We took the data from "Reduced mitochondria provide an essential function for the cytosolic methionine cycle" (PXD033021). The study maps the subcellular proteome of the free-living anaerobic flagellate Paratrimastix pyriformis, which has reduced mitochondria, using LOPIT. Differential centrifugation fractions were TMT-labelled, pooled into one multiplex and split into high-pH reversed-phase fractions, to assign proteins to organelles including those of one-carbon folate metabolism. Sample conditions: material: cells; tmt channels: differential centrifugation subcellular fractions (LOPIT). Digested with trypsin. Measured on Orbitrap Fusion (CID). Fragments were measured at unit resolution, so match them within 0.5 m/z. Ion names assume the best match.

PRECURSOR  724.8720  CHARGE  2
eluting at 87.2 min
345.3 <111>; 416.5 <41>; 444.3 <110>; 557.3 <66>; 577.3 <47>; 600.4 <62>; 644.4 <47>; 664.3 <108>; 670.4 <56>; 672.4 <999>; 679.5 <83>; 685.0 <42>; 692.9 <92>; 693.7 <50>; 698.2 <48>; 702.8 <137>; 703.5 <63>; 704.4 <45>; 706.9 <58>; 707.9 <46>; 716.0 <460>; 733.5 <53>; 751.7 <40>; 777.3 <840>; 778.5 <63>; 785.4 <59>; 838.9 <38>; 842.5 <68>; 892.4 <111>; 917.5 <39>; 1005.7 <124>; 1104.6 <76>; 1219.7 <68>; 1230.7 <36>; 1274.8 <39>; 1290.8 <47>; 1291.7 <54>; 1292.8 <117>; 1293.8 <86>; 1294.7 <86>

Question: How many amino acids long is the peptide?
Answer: Length: 11 residues.

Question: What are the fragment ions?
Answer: 664.3 (y_6); 777.3 (y_7 +I); 892.4 (y_8 +D); 1005.7 (y_9 +L); 1104.6 (y_10 +V); 345.3 (b_1 +(tmt)-D); 444.3 (b_2 +V); 557.3 (b_3 +L); 672.4 (b_4 +D); 785.4 (b_5 +I); 842.5 (b_6 +G); 644.4 (a_4); 716.0 (p-H2O(2+)); 778.5 (y_7 iso1)

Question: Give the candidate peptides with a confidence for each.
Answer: (tmt)-DVLDIGC(cam)NTGR (0.99)

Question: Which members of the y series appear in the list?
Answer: y6, y7, y8, y9 and y10.